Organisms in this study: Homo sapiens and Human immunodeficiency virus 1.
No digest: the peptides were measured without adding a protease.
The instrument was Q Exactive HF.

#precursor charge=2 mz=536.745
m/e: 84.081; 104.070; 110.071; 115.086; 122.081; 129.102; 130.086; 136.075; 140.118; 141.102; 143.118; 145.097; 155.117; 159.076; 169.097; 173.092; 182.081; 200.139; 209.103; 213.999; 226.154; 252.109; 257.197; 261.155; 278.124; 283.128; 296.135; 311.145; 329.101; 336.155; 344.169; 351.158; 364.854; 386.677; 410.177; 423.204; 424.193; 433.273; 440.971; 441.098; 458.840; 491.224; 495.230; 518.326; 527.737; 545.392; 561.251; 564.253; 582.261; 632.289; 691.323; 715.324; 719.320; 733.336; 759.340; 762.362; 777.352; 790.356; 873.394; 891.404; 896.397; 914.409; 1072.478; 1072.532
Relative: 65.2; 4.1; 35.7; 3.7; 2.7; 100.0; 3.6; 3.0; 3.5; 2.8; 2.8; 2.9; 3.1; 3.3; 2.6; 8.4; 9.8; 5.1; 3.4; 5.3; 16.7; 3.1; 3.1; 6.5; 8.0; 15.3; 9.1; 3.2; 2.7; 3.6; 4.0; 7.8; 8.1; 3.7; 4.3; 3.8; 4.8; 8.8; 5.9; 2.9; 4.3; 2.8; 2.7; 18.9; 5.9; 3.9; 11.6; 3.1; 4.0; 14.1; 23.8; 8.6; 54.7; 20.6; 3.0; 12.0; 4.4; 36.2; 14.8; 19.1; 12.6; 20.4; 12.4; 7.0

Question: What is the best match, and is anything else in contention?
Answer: SAHNATHATY (99%)

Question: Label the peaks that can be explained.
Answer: 110.071 (immonium H) | 136.075 (immonium Y) | 159.076 (b2) | 182.081 (y1) | 278.124 (b3-H2O) | 283.128 (y2) | 296.135 (b3) | 336.155 (y3-H2O) | 351.158 (b7-H2O++) | 386.677 (b8-H2O++) | 410.177 (b4) | 424.193 (HNAT internal) | 491.224 (y4) | 527.737 (precursor-H2O++) | 564.253 (b6-H2O) | 582.261 (b6) | 691.323 (a7) | 719.320 (b7) | 759.340 (y7-H2O) | 762.362 (a8) | 777.352 (y7) | 790.356 (b8) | 873.394 (b9-H2O) | 891.404 (b9) | 896.397 (y8-H2O) | 914.409 (y8) | 1072.478 (precursor)

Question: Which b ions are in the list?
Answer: b2, b3, b4, b6, b7, b8 and b9.

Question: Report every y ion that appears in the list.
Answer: y1, y2, y4, y7 and y8.

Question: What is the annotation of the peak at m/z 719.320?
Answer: That's b7 at m/z 719.320, in other words the first 7 residues (SAHNATH), charge 1+.